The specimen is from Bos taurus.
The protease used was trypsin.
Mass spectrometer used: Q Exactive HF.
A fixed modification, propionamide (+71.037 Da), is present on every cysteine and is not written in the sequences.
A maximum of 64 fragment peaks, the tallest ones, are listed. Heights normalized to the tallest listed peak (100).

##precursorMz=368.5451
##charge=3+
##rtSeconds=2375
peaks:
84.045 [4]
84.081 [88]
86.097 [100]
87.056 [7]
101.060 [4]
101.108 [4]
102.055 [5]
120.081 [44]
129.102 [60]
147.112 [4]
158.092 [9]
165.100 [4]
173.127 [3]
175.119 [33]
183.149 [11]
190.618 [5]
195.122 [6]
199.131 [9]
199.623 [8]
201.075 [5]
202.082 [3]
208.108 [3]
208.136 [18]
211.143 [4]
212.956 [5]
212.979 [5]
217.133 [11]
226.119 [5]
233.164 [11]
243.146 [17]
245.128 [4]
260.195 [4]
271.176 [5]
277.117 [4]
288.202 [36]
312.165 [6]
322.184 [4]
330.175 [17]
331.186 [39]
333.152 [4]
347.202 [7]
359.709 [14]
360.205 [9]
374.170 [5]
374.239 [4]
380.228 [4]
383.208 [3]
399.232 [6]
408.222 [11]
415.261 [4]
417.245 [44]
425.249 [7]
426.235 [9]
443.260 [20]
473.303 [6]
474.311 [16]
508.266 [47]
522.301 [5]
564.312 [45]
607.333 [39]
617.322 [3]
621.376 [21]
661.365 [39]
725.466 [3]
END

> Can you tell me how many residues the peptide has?
It contains 9 residues.

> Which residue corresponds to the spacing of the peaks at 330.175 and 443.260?
The difference is 113.085, which corresponds to leucine or isoleucine (L/I), residue mass 113.084.

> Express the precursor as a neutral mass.
From (m/z − 1.00728) × 3 we get 1102.613 Da.

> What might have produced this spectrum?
{"KNSIPFELR": "99%"}

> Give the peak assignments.
immonium E-H2O	84.05
immonium K-NH3	84.08
immonium L/I	86.10
immonium N	87.06
a1+	101.11
immonium E	102.06
immonium F	120.08
y1-NH3+	158.09
y1+	175.12
int. IP-CO	183.15
int. NS	202.08
int. IP	211.14
int. PF-CO	217.13
b2-NH3+	226.12
b2+	243.15
int. PF	245.13
y2-NH3+	271.18
int. FE	277.12
y2+	288.20
b3-H2O+	312.17
y5-H2O++	322.18
b3+	330.18
y5++	331.19
int. PFE	374.17
y3-H2O+	399.23
y3+	417.25
b4-H2O+	425.25
b4-NH3+	426.24
b4+	443.26
b5-H2O+	522.30
y4+	564.31
y5+	661.37

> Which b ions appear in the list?
b2, b3 and b4.

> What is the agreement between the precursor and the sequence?
We calculate m/z 368.5451, so the error is 0.0 ppm.

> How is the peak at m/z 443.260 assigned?
Ion b4+ is the peak at m/z 443.260: the first 4 residues (KNSI), charge 1+.

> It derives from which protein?
Glutathione S-transferase theta 2 (GSTT2, A0ABI0P3R2), residues 65 to 73; the same sequence is also encoded elsewhere (other genes: 1).